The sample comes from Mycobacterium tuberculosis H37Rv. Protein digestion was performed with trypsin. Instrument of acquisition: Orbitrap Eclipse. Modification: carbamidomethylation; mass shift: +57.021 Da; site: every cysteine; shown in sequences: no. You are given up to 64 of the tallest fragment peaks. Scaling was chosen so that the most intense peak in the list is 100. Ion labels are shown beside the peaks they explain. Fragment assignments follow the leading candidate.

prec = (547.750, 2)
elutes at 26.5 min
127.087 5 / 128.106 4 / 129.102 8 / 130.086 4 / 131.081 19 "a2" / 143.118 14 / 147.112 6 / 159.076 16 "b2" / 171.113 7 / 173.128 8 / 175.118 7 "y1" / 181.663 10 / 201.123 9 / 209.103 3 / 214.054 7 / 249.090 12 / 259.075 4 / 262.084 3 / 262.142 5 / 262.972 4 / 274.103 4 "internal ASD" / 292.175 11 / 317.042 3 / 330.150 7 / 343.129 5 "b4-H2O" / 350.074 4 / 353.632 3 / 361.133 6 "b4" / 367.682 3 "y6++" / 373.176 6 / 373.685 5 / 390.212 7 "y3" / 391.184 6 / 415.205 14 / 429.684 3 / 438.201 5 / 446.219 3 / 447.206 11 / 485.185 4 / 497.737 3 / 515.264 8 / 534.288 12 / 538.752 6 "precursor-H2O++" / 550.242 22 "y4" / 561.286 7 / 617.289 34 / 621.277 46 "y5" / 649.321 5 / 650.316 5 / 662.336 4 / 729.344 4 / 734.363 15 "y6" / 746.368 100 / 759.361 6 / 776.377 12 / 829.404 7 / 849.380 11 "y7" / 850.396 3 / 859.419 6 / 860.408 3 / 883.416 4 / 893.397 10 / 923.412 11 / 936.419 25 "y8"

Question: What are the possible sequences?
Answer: SASDLACQSR, almost certain

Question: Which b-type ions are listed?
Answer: b2 and b4.

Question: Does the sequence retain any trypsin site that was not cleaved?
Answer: No missed sites.

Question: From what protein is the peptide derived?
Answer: Cyclic pyranopterin monophosphate synthase 1 (moaC1, P9WJR9), residues 161 to 170.